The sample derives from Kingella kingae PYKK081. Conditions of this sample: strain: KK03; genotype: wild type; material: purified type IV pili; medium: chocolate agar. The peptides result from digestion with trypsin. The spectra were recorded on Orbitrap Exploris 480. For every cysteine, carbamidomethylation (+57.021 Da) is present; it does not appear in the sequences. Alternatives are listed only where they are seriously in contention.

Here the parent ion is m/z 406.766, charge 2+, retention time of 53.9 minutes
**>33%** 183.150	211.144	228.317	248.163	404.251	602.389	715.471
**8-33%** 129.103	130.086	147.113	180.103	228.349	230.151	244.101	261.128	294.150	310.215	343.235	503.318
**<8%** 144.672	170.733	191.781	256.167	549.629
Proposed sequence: PLVVGVTK
ID confidence: confident, 99%
Mods: none; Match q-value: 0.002; Protein match: Small GTP-binding protein domain (NCTC10529_00273, A0AAX2J0Z0); Protein's organism: Kingella kingae; Precursor neutral mass: 811.517 Da; Order not fixed by the main ion series: G5-V6
Ion assignments:
- y(1)-H2O, 129.10
- y(1)-NH3, 130.09
- y(1), 147.11
- a(2), 183.15
- b(2), 211.14
- y(2)-H2O, 230.15
- y(2), 248.16
- internal-VVG, 256.17
- b(3), 310.22
- y(4), 404.25
- y(5), 503.32
- y(6), 602.39
- y(7), 715.47